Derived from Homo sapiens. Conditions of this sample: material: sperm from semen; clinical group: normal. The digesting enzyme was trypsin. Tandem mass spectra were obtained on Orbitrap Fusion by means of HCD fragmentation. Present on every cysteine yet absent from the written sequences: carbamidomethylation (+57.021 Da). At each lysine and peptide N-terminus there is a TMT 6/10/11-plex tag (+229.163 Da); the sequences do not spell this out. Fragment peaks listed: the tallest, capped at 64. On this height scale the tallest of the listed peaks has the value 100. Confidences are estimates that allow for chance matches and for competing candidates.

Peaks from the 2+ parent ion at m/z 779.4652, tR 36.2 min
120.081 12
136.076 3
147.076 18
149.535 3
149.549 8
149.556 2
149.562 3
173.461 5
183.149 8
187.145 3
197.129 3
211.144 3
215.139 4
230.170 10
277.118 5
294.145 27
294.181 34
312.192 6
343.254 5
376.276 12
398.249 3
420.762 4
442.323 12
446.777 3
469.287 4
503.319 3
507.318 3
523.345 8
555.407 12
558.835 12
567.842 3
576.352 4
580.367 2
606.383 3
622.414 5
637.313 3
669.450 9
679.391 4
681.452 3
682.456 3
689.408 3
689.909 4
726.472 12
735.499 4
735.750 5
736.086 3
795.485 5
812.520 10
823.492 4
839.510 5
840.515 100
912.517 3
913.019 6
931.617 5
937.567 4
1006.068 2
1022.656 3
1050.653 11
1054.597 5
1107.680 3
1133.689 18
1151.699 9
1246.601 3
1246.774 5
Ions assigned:
147.076: y1
294.145: y2
343.254: b1
442.323: b2
555.407: b3
669.450: b4
726.472: b5
840.515: b6
937.567: b7
1050.653: b8
1151.699: b9
277.118: y2-NH3
823.492: b6-NH3
1133.689: b9-H2O
1246.774: b10-H2O
812.520: a6
1022.656: a8
183.149: internal PI-CO
187.145: internal IT-CO
197.129: internal IT-H2O
211.144: internal PI
215.139: internal IT
294.181: internal PIT-H2O
312.192: internal PIT
120.081: imm. F
230.170: whole tag
Peptide matches:
  LVINGNPITIFQ (prob. 99%)
Mods: only the fixed ones; Monoisotopic mass: 1556.9129 Da; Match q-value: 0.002; Taxon: Homo sapiens; Precursor neutral mass: 1556.916 Da; Cleavage: one end was not made by the enzyme; Residues the ladder does not order: none